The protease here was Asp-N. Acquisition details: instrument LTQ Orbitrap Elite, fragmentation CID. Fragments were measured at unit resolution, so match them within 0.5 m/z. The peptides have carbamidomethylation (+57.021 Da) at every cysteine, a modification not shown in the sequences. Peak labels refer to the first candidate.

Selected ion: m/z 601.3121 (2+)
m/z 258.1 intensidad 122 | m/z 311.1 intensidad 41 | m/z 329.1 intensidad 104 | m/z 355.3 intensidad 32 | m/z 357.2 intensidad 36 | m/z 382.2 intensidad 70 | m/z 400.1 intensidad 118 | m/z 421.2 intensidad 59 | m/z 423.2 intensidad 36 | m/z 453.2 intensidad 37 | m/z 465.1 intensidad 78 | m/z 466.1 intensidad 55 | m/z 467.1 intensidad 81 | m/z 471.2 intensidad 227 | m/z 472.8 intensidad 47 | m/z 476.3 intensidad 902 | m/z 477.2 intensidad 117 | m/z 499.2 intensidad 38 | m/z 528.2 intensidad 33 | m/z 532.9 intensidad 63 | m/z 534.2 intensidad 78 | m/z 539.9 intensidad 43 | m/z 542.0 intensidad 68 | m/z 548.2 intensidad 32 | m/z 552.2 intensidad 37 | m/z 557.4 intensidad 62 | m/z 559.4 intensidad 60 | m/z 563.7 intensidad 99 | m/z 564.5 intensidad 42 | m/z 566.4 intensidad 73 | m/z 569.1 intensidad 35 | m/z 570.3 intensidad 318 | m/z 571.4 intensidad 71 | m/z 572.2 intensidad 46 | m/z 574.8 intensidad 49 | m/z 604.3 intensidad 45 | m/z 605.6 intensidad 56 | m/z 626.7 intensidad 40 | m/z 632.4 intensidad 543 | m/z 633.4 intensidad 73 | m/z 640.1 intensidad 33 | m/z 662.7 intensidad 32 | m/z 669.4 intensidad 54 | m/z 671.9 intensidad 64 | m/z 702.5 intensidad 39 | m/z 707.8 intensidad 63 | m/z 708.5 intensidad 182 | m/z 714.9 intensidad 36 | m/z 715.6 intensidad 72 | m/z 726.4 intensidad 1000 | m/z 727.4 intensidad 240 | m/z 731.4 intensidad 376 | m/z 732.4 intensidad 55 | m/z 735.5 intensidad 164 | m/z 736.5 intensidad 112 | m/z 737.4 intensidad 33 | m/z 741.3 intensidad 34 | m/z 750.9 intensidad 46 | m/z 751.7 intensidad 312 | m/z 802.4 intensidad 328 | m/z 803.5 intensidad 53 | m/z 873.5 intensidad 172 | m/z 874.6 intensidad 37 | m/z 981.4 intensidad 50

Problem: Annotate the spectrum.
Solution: y5 (476.3), y6 (632.4), y7 (731.4), y8 (802.4), y9 (873.5), y10(2+) (472.8), b3 (258.1), b4 (329.1), b5 (400.1), b6 (471.2), b7 (570.3), b8 (726.4), b11 (981.4), b4-H2O (311.1), b5-H2O (382.2), b6-H2O (453.2), b7-H2O (552.2), b8-H2O (708.5), y5 13C (477.2), b7 13C (571.4), y6 13C (633.4), b8 13C (727.4), y7 13C (732.4), y8 13C (803.5), y9 13C (874.6)

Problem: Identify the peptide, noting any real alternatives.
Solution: DAAAAAVRPGTTT (almost certain)

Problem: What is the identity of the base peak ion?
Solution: You are looking at b8 at m/z 726.4, which corresponds to the first 8 residues (DAAAAAVR), charge 1+.

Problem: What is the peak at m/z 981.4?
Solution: Ion b11 is the peak at m/z 981.4: the first 11 residues (DAAAAAVRPGT), charge 1+.

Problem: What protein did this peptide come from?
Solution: Methionine aminopeptidase 1 (fma1, O59730), residues 140 to 152.

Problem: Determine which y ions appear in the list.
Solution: y5, y6, y7, y8, y9 and y10.